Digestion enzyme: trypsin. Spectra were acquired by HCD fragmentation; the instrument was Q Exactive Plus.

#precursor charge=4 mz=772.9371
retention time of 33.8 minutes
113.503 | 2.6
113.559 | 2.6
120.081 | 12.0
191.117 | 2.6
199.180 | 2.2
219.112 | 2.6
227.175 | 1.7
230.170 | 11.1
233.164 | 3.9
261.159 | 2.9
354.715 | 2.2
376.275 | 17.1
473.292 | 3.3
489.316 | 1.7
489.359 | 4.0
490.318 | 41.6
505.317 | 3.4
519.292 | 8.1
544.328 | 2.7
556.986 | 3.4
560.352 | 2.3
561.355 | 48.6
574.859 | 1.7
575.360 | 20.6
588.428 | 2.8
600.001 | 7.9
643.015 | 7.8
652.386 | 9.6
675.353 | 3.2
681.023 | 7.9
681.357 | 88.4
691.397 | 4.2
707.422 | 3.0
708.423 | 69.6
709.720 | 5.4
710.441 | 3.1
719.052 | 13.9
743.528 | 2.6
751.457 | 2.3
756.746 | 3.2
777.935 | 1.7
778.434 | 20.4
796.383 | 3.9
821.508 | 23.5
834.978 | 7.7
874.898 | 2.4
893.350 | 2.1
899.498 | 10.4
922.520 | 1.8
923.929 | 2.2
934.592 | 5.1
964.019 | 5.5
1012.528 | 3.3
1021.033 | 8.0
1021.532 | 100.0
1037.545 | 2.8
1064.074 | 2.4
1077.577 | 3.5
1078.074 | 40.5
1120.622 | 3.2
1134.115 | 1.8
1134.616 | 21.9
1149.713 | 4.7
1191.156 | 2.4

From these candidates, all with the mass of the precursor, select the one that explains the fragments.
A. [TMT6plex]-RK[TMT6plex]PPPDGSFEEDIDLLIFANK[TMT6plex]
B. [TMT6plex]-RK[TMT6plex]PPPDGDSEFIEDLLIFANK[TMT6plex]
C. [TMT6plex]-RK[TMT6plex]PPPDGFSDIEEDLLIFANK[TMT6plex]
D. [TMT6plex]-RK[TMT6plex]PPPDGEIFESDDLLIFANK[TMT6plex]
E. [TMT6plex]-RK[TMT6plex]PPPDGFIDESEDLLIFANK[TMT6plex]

Option C: [TMT6plex]-RK[TMT6plex]PPPDGFSDIEEDLLIFANK[TMT6plex].

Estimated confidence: almost certain
Matched peaks: 120.081 is Imm-F, 191.117 is internal FA-CO, 199.180 is internal LL-CO, 219.112 is internal FA, 227.175 is internal LL, 230.170 is whole tag, 233.164 is internal IF-CO, 261.159 is internal IF, 354.715 is y4++, 376.275 is y1, 473.292 is y2-NH3, 490.318 is y2, 519.292 is b10+++, 544.328 is y3-NH3, 556.986 is b11+++, 561.355 is y3, 575.360 is b6++, 600.001 is b12+++, 643.015 is b13+++, 681.357 is b14+++, 691.397 is y4-NH3, 708.423 is y4, 719.052 is b15+++, 743.528 is b2, 756.746 is b16+++, 778.434 is b10++, 821.508 is y5, 834.978 is b11++, 899.498 is b12++, 934.592 is y6, 964.019 is b13++, 1012.528 is b14-H2O++, 1021.532 is b14++, 1078.074 is b15++, 1134.616 is b16++, 1149.713 is b6, 1191.156 is b17++